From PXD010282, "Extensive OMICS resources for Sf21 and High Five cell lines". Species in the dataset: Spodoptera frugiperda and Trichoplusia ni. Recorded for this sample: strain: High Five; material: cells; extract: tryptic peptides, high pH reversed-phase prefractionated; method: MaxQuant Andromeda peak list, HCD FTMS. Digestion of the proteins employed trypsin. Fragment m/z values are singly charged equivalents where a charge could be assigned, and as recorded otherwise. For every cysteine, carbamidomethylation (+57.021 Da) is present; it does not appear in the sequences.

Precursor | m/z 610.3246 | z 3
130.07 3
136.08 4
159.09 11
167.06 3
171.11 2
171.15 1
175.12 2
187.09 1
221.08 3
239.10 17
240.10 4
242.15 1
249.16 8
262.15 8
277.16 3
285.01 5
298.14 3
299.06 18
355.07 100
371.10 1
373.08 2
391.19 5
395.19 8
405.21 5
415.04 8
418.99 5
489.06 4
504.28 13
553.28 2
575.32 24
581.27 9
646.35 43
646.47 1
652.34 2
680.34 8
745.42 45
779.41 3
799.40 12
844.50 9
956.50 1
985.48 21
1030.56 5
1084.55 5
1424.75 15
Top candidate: YLQPPAEWVVAALESR (prob. 99%)
Mods: none | Calculated mass: 1827.9519 Da | Mass error: +0.0 ppm | Bonds covered: 11 of 15 | Neutral mass: 1827.952 Da
Ions assigned:
130.07 3 n/a
136.08 4 imm Y
159.09 11 imm W
167.06 3 n/a
171.11 2 int. VA
171.15 1 n/a
175.12 2 y1+
187.09 1 n/a
221.08 3 n/a
239.10 17 n/a
240.10 4 n/a
242.15 1 int. LQ
249.16 8 a2+
262.15 8 y2+
277.16 3 b2+
285.01 5 n/a
298.14 3 int. PAE
299.06 18 n/a
355.07 100 n/a
371.10 1 n/a
373.08 2 n/a
391.19 5 y3+
395.19 8 int. PPAE
405.21 5 b3+
415.04 8 n/a
418.99 5 n/a
489.06 4 n/a
504.28 13 y4+
553.28 2 n/a
575.32 24 y5+
581.27 9 int. PPAEW
646.35 43 y6+
646.47 1 n/a
652.34 2 b6-H2O+
680.34 8 int. PPAEWV
745.42 45 y7+
779.41 3 n/a
799.40 12 b7+
844.50 9 n/a
956.50 1 n/a
985.48 21 b8+
1030.56 5 y9+
1084.55 5 b9+
1424.75 15 y13+